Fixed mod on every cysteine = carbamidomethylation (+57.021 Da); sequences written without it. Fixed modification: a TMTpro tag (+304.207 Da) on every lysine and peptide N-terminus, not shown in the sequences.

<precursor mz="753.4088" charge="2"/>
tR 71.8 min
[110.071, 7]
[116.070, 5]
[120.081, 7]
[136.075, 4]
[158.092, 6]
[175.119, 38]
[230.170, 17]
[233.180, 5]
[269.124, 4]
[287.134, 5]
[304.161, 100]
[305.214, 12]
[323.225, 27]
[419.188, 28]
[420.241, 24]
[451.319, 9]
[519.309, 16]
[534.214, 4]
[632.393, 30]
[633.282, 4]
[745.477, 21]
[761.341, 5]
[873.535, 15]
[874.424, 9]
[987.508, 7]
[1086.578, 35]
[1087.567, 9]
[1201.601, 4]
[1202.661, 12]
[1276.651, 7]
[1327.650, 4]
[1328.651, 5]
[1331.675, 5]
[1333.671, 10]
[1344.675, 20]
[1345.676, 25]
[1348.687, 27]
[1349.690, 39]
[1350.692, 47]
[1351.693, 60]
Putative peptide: DVLLQVDDER - near certain, 99%
PTMs: only the fixed ones | Elemental formula: C58[13C]7H109N15[15N]2O23 | Backbone bonds with an ion: 9 of 9 | Neutral mass: 1504.803 Da
Fragment assignments:
y1-NH3	158.092
y1	175.119
y2-NH3	287.134
y2	304.161
whole tag	305.214
y3	419.188
b1	420.241
b2	519.309
y4	534.214
b3	632.393
y5	633.282
b4	745.477
y6	761.341
b5	873.535
y7	874.424
y8	987.508
y9	1086.578
b8	1202.661

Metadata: Taxon: Homo sapiens. Enzyme used for proteolysis: trypsin. Precursors were fragmented using HCD; instrument: Orbitrap Exploris 480.